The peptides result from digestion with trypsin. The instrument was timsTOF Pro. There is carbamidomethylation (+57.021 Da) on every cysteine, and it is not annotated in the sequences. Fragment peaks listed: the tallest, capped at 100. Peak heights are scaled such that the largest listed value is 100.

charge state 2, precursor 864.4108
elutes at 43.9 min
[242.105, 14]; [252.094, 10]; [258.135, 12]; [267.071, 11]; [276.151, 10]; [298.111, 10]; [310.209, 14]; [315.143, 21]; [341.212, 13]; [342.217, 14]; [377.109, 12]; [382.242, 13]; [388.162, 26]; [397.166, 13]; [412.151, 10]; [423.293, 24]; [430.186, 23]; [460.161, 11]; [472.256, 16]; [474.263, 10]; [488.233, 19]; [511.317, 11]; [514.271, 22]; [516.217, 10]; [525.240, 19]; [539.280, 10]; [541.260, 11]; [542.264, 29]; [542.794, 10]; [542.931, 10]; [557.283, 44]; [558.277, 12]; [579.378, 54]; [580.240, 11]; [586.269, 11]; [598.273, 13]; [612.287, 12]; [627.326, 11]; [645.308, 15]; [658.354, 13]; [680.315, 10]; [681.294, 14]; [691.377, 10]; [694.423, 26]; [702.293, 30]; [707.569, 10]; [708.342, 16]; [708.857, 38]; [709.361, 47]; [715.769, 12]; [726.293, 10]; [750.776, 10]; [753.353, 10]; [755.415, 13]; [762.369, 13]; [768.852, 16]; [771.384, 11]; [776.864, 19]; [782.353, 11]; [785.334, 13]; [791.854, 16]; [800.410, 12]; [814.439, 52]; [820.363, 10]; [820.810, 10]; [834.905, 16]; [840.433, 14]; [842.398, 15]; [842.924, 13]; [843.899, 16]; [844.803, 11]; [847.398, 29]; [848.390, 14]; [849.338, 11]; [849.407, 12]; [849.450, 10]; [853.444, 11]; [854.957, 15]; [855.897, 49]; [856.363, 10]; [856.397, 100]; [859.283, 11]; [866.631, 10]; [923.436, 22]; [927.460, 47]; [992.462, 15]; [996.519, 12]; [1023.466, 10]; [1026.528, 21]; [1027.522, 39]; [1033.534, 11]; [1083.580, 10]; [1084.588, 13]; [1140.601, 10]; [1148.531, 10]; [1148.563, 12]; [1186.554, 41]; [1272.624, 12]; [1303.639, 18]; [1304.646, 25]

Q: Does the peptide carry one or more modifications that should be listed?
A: No, there is none to report.

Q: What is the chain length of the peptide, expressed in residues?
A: 14 amino acid residues.

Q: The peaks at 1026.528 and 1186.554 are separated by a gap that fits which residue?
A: A gap of 160.026 fits cysteine (C) with carbamidomethylation, residue mass 160.031.

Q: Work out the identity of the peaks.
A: y4 at 557.283; y6 at 755.415; y8 at 927.460; y9 at 1026.528; y10 at 1186.554; y13²⁺ at 771.384; b2 at 315.143; b4 at 542.264; b5 at 702.293; y13-H2O²⁺ at 762.369; b2-NH3 at 298.111; b3-NH3 at 412.151; b4-NH3 at 525.240; b13-H2O²⁺ at 782.353; a4 at 514.271; prec-NH3²⁺ at 855.897; prec-NH3²⁺+i at 856.397

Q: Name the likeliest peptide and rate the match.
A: {"WQNLCVGDVVCLHK": 0.99}
Looks chimeric with: VPIIGVGGVSSGQDALEK (2+), giving y2 at 276.151; b3 at 310.209; b4 at 423.293; b6 at 579.378; y14 at 1303.639